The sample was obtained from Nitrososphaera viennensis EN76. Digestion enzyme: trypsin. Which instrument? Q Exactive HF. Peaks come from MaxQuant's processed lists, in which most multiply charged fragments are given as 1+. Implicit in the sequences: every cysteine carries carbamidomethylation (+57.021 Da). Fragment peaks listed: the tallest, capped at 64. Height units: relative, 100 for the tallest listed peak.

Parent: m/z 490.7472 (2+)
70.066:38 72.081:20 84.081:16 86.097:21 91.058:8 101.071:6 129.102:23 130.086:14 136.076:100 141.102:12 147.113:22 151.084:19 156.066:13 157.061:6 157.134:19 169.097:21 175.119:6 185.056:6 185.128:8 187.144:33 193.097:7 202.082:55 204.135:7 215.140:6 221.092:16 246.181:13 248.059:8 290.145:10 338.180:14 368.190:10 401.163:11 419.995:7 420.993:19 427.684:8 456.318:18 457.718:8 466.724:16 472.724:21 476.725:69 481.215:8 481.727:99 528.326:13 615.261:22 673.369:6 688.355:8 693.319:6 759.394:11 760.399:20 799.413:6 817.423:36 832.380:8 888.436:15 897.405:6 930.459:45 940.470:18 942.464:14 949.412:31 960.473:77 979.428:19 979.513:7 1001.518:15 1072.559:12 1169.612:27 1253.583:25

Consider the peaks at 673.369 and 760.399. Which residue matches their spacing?
A gap of 87.030 fits serine (S), residue mass 87.032.

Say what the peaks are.
70.066 [immonium P], 72.081 [immonium V], 84.081 [immonium K-NH3], 86.097 [immonium L/I], 129.102 [y1-H2O], 130.086 [y1-NH3], 136.076 [immonium Y], 147.113 [y1], 193.097 [a2], 202.082 [internal-GSG], 221.092 [b2], 246.181 [y2], 456.318 [y4], 673.369 [y6], 760.399 [y7], 799.413 [y8-H2O], 817.423 [y8]

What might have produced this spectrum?
YGSGCPIVK
Certainty: 0.99

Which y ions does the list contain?
y1, y2, y4, y6, y7 and y8.

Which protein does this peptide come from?
Blue (type 1) copper domain-containing protein (NVIE_018590, A0A060HHP0), residues 274 to 282.

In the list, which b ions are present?
b2.

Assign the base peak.
m/z 136.076: immonium Y, the immonium ion of tyrosine.